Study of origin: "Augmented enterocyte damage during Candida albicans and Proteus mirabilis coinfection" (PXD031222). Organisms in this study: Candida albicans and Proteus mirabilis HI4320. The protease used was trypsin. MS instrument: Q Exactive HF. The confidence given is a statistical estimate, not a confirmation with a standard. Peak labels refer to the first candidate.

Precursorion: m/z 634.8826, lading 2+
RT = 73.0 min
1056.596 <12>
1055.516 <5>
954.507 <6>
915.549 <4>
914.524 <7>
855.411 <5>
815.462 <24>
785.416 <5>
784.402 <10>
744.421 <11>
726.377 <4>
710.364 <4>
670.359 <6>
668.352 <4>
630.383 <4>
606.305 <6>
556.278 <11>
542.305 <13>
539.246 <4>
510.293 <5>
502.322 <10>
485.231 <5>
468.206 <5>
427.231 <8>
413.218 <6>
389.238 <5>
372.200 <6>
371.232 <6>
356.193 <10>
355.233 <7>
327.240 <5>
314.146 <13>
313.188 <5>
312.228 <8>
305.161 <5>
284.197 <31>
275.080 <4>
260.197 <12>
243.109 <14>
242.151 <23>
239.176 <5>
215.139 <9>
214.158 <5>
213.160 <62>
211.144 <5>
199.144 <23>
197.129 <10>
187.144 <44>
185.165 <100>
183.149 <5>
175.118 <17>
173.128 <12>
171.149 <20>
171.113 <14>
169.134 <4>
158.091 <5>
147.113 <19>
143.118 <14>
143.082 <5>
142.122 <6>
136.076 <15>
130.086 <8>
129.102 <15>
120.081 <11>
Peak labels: 129.10 [y1-H2O], 130.09 [y1-NH3], 143.08 [AA internal], 143.12 [VA-CO internal], 147.11 [y1], 171.11 [VA internal], 185.17 [a2], 213.16 [b2], 242.15 [QL internal], 243.11 [NQ internal], 260.20 [y2], 284.20 [b3], 313.19 [AAVA internal], 314.15 [ANQ internal], 327.24 [a4], 355.23 [b4], 356.19 [NQL internal], 371.23 [y3-H2O], 389.24 [y3], 427.23 [ANQL internal], 485.23 [NQLE internal], 502.32 [y4], 630.38 [y5], 744.42 [y6], 815.46 [y7], 914.52 [y8], 1056.60 [y10]
Best candidate: LVAAVANQLEIK
Conf.: 99%
PTMs: none; Molecular formula: C57H101N15O17; Precursor error: +0.5 ppm; Intensity explained: 58%; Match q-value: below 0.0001; Protein match: Phosphoserine phosphatase (serB, B4EWX5); Position in protein: 221-232; Organism: Proteus mirabilis; Neutral mass: 1267.751 Da